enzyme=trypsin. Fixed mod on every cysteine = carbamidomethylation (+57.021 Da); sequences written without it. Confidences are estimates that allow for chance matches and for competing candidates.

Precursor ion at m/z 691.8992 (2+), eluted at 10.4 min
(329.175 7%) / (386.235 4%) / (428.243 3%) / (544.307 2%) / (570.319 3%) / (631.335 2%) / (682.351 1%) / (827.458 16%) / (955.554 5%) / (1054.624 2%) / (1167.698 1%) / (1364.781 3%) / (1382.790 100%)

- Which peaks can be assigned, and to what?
  m/z 386.235: y4
m/z 544.307: y6
m/z 631.335: y7
m/z 827.458: y9
m/z 955.554: y10
m/z 1054.624: y11
m/z 1167.698: y12
m/z 329.175: b3
m/z 428.243: b4
m/z 1382.790: precursor

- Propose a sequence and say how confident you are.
  TNIVKPVSSAPAAK [high, 99%]